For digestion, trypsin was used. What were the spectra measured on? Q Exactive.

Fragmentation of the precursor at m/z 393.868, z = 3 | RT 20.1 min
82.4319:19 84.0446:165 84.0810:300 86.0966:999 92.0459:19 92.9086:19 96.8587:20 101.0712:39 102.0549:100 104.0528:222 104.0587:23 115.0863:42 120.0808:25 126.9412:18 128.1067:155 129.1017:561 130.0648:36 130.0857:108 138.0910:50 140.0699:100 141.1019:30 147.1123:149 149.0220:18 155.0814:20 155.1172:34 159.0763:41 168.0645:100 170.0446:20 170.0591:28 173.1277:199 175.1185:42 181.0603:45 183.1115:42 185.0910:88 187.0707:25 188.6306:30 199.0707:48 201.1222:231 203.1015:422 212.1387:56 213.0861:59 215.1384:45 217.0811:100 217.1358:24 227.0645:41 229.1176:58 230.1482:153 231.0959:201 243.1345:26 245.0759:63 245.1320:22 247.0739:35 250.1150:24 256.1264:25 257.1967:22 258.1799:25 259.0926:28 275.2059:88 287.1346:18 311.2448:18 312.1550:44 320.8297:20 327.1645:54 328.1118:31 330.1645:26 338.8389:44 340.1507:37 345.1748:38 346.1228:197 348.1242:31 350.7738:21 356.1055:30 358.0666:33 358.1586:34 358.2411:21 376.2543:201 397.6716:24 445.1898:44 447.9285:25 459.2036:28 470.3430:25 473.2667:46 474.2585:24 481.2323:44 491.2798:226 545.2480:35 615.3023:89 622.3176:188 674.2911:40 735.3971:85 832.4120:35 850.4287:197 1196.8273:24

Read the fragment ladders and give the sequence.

The neutral mass is 1178.582 Da for the 3+ precursor at m/z 393.868.

The y-ion series, read from the C-terminus, with a start of 19.018 (water plus a proton):
y1 147.1123: +128.0945 = K
y2 275.2059: +128.0936 = K
y3 376.2543: +101.0484 = T
y4 491.2798: +115.0255 = D
y5 622.3176: +131.0378 = M
y6 735.3971: +113.0795 = L/I
y7 850.4287: +115.0316 = D
From the last y ion to the intact peptide (MH+): 329.16 = a gap that this step does not resolve

The b series goes from the N-terminus, and its starting value is a proton (1.007):
b2 201.1222: +200.1149 = possibly L/I + S, or T + V (order not shown)
b3 330.1645: +129.0423 = E
b4 445.1898: +115.0253 = D

So far the sequence reads [200.1149 Da]EDLMDTKK, with masses in place of the unread parts. L is written for L/I.

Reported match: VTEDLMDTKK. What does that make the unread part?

VT weighs 200.116, for the gap of 200.1149.
Whole peptide: calculated 1178.585 Da, measured 1178.582.

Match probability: 0.99
Identified fragments:
ion	m/z
y1	147.1123
y2	275.2059
y3	376.2543
y3^2+	188.6306
y4	491.2798
y5	622.3176
y6	735.3971
y7	850.4287
y8^3+	327.1645
b2	201.1222
b3	330.1645
b4	445.1898
y1-H2O	129.1017
y1-NH3	130.0857
y2-H2O	257.1967
y2-NH3	258.1799
y3-H2O	358.2411
y4-H2O	473.2667
y4-NH3	474.2585
y7-H2O	832.4120
y8-H2O^2+	481.2323
b2-H2O	183.1115
b3-H2O	312.1550
a2	173.1277
internal-DT-H2O	199.0707
internal-TE-CO	203.1015
internal-TK-H2O	212.1387
internal-TE-H2O	213.0861
internal-DT	217.0811
internal-LM-CO	217.1358
internal-ED-H2O	227.0645
internal-DL	229.1176
internal-TK	230.1482
internal-TE	231.0959
internal-ED	245.0759
internal-LM	245.1320
internal-MD	247.0739
internal-TED-H2O	328.1118
internal-EDL-H2O	340.1507
internal-DTK	345.1748
internal-TED	346.1228
internal-EDL	358.1586
internal-TEDL	459.2036
imm. E-H2O	84.0446
imm. K-NH3	84.0810
imm. L/I	86.0966
imm. E	102.0549
imm. M	104.0528